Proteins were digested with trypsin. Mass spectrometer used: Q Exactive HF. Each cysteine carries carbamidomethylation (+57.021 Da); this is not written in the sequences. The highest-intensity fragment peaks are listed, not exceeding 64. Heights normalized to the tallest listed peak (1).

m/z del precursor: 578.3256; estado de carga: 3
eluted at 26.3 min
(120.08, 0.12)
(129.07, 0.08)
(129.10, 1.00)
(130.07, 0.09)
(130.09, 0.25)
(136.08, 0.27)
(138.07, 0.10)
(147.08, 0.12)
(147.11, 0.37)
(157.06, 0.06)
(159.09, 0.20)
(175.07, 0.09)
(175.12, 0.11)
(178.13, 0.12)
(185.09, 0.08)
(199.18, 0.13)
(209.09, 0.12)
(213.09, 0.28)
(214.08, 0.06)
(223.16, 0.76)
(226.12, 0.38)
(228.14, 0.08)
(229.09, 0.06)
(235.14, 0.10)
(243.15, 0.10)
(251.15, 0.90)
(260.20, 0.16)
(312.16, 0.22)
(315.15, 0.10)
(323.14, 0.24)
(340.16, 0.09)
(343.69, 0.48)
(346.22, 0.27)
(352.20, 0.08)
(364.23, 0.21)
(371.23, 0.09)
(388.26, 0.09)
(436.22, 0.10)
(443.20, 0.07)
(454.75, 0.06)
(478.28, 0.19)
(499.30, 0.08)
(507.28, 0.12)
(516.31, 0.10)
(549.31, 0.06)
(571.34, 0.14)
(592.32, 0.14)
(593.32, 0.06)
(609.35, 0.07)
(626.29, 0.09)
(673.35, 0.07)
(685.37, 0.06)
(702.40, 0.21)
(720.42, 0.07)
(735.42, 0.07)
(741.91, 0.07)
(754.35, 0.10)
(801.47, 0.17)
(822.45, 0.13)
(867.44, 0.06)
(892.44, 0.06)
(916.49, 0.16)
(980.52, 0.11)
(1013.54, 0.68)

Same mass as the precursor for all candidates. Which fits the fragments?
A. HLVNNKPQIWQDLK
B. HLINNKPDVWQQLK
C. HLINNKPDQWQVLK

HLINNKPDVWQQLK, option B. Matches (b and y ions) = 4 for A, 16 for B and 13 for C.

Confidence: very strong, 99%
Labelled peaks:
mz,ion
129.10,y1-18
251.15,b2
223.16,a2
1013.54,y8
147.11,y1
213.09,internal-PD
346.22,b3-18
130.09,y1-17
312.16,internal-PDV
364.23,b3
702.40,y5
159.09,immonium W
478.28,b4
801.47,y6
916.49,y7
260.20,y2
592.32,b5
507.28,y8^2
516.31,y4
754.35,internal-PDVWQQ
315.15,internal-WQ
243.15,internal-NK
626.29,internal-PDVWQ
371.23,y3-17
388.26,y3
185.09,internal-PD-28
228.14,internal-IN
352.20,b6-17^2
673.35,b11^2
720.42,b6
741.91,y12^2
443.20,internal-WQQ
229.09,internal-NN